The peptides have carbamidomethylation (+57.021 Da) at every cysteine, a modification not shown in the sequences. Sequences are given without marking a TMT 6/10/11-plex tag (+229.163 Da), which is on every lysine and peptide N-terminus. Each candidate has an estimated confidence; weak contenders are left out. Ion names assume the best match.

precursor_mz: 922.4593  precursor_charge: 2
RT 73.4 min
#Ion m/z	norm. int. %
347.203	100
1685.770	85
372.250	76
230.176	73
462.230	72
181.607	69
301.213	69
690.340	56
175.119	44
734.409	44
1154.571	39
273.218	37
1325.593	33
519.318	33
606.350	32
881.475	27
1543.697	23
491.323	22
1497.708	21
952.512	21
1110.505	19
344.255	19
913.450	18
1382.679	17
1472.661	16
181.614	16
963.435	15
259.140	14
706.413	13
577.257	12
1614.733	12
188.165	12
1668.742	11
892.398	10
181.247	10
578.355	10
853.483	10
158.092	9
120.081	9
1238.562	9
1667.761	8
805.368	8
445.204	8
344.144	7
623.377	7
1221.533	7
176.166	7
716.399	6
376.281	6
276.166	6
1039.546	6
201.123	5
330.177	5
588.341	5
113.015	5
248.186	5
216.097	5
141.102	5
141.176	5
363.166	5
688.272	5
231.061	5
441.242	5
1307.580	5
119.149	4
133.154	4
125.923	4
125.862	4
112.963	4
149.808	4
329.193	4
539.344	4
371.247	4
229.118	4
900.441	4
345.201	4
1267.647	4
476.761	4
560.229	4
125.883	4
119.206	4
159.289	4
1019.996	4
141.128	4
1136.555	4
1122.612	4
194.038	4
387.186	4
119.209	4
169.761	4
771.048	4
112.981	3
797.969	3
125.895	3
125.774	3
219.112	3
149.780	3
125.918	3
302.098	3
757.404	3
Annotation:
| m/z | ion |
|---|---|
| 175.119 | y(1) +R |
| 276.166 | y(2) +T |
| 347.203 | y(3) +A |
| 462.230 | y(4) +D |
| 577.257 | y(5) +D |
| 690.340 | y(6) +L |
| 805.368 | y(7) +D |
| 892.398 | y(8) +S |
| 963.435 | y(9) +A |
| 1110.505 | y(10) +F |
| 1238.562 | y(11) +Q |
| 1325.593 | y(12) +S |
| 1472.661 | y(13) +F |
| 1543.697 | y(14) +A |
| 519.318 | b(3) +AAF |
| 606.350 | b(4) +S |
| 734.409 | b(5) +Q |
| 881.475 | b(6) +F |
| 952.512 | b(7) +A |
| 1039.546 | b(8) +S |
| 1154.571 | b(9) +D |
| 1267.647 | b(10) +L |
| 1382.679 | b(11) +D |
| 1497.708 | b(12) +D |
| 158.092 | y(1)-NH3 |
| 259.140 | y(2)-NH3 |
| 329.193 | y(3)-H2O |
| 330.177 | y(3)-NH3 |
| 445.204 | y(4)-NH3 |
| 560.229 | y(5)-NH3 |
| 1221.533 | y(11)-NH3 |
| 1307.580 | y(12)-H2O |
| 588.341 | b(4)-H2O |
| 716.399 | b(5)-H2O |
| 1136.555 | b(9)-H2O |
| 491.323 | a(3) |
| 706.413 | a(5) |
| 913.450 | precursor-H2O 2+ |
| 201.123 | DL-CO internal |
| 216.097 | SQ internal |
| 219.112 | AF internal |
| 229.118 | DL internal |
| 231.061 | DD internal |
| 302.098 | DDA internal |
| 344.144 | DLD internal |
| 363.166 | FSQ internal |
| 387.186 | ASDL internal |
| 120.081 | Imm-F |
Best candidate: AAFSQFASDLDDATR
Assignment confidence: high
Modifications: only the fixed ones
Precursor error: +4.9 ppm
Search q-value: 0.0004
Specificity: one end was not made by the enzyme
Stretches of unproven order: none

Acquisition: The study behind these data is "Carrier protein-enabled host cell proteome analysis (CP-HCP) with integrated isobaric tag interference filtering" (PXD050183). The analysed material came from Escherichia coli. Recorded for this sample: strain: DH5-alpha; material: cell lysate digest; medium: LB broth. Peptides were produced with trypsin as the protease. Recorded with HCD fragmentation (instrument: Orbitrap Fusion).